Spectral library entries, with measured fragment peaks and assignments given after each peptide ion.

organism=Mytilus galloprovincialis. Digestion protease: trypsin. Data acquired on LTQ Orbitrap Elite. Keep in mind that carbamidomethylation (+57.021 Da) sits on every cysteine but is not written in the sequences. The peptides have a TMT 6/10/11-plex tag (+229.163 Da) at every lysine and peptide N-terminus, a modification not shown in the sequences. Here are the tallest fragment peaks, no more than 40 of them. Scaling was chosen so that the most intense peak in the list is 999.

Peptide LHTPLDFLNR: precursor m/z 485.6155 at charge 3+
  664.339: 999 [y5]
  343.254: 845 [b1]
  549.314: 728 [y4]
  777.423: 678 [y6]
  480.313: 665 [b2]
  110.071: 545 [H immonium]
  874.476: 488 [y7]
  230.170: 396 [intact tag]
  315.259: 393 [a1]
  537.335: 351
  452.318: 256 [a2]
  183.149: 243
  175.118: 223 [y1]
  272.136: 188 [y2-NH3]
How sure: near certain, 99%

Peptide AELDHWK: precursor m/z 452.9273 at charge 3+
  658.362: 999 [b4]
  110.071: 915 [H immonium]
  562.355: 577 [y2]
  376.277: 461 [y1]
  257.255: 366
  259.275: 342
  251.248: 331
  430.250: 300 [b2]
  253.242: 288
  159.092: 259 [W immonium]
  230.170: 241 [intact tag]
  543.334: 141 [b3]
  586.378: 98
  795.420: 87 [b5]
  515.340: 69 [a3]
  402.255: 69 [a2]
  301.207: 68 [b1]
  767.427: 47 [a5]
  699.414: 45 [y3]
  545.417: 35
  253.094: 34 [internal-DH]
  560.364: 32
  296.151: 32 [internal-HW-CO]
  545.328: 30 [y2-NH3]
  561.356: 29
  777.413: 28 [b5-H2O]
  657.357: 27
  375.274: 25
  225.099: 24 [internal-DH-CO]
  255.248: 20
  188.160: 16
  324.147: 15 [internal-HW]
  190.062: 15
  170.061: 14
  175.119: 14
  1310.284: 14
  120.081: 13
  248.181: 13
  236.067: 12
  1167.154: 12
How sure: near certain, 99%

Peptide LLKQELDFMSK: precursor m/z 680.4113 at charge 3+
  259.274: 999
  255.261: 954
  253.241: 714
  230.170: 543 [intact tag]
  741.414: 234 [y4]
  1725.956: 183
  1723.963: 167
  1141.676: 149
  343.254: 140 [b1]
  463.306: 138 [y2]
  1722.944: 109
  1729.955: 105
  594.347: 103 [y3]
  376.275: 93 [y1]
  913.567: 92
  856.441: 82 [y5]
  1652.918: 78
  1143.688: 76
  110.071: 70
  941.548: 70
  120.080: 69 [F immonium]
  1298.802: 66 [b7]
  1731.986: 62
  1140.671: 62
  969.518: 60 [y6]
  1728.969: 55
  1030.597: 52
  315.259: 49 [a1]
  1540.823: 47
  1070.690: 46 [b5]
  456.339: 45 [b2]
  1296.073: 45
  1483.447: 45
  1098.572: 44 [y7]
  159.091: 42
  330.270: 41
  916.573: 40
  349.304: 39
  1482.474: 39
  1546.444: 38
How sure: near certain, 99%

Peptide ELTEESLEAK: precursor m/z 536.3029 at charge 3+
  299.061: 999
  120.081: 924
  750.322: 866
  576.355: 822 [y3]
  447.313: 820 [y2]
  831.427: 799 [b5]
  261.269: 711
  918.454: 709 [b6]
  702.384: 702 [b4]
  257.256: 637
  102.055: 559 [E immonium]
  573.343: 487 [b3]
  1498.735: 457
  376.276: 419 [y1]
  328.332: 416
  1073.957: 409
  253.242: 406
  900.449: 398 [b6-H2O]
  903.195: 386
  1322.090: 384
  803.432: 380 [a5]
  1043.089: 372
  297.081: 367
  890.455: 341
  796.548: 330
  733.290: 315
  764.814: 313
  769.549: 311
  621.102: 303
  555.332: 303 [b3-H2O]
  286.431: 296
  167.055: 279
  603.168: 277
  615.216: 277
  522.026: 267
  263.755: 257
  326.079: 256
  466.157: 255
  526.066: 252
  523.525: 251
How sure: near certain, 99%